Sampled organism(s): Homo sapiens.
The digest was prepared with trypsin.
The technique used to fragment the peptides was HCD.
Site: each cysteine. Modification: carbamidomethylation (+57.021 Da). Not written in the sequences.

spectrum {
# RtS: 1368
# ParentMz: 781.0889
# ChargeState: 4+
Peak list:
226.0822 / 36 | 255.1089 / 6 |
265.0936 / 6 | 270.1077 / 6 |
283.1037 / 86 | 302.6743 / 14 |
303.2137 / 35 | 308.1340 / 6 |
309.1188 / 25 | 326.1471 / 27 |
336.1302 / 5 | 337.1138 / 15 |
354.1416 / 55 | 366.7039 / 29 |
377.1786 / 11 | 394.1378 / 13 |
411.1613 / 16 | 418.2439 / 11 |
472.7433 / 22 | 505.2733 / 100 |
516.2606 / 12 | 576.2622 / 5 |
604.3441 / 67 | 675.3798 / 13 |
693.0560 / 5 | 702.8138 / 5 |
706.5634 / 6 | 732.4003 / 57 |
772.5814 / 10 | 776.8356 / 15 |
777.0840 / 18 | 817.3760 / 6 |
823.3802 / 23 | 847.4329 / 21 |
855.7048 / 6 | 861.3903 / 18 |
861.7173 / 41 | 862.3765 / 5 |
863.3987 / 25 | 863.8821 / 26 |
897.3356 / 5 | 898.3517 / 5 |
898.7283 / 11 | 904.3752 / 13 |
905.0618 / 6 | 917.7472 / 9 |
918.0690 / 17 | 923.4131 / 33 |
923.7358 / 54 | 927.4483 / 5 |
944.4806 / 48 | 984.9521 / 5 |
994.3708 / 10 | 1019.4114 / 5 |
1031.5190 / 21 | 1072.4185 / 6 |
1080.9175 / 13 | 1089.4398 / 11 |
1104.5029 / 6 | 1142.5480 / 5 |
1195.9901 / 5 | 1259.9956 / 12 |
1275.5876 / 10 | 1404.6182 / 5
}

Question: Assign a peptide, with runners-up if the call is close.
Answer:
1. [Gln->pyro-Glu]-QNGAGEDNQQENKPSHEDESPDGAVSDRK (firm, 99%)

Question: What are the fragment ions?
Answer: y2 303.2137, y3 418.2439, y4 505.2733, y5 604.3441, y5^2 302.6743, y6 675.3798, y7 732.4003, y7^2 366.7039, y8 847.4329, y9 944.4806, y9^2 472.7433, y10 1031.5190, y10^2 516.2606, y12 1275.5876, y13 1404.6182, y13^2 702.8138, y16^2 863.3987, y17^2 927.4483, y23^3 861.3903, y25^3 923.4131, b2 226.0822, b3 283.1037, b4 354.1416, b5 411.1613, b9 897.3356, b20^2 1089.4398, y11-18 1142.5480, y20-17^2 1104.5029, b3-18 265.0936, b4-18 336.1302, b4-17 337.1138, b5-17 394.1378, b20-17^2 1080.9175, a3 255.1089, a4 326.1471, p-17^4 776.8356, internal PDG 270.1077, p-17^4 isotope 777.0840, y23^3 isotope 861.7173

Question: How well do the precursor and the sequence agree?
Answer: Calculated m/z 781.0886 implies an error of +0.4 ppm.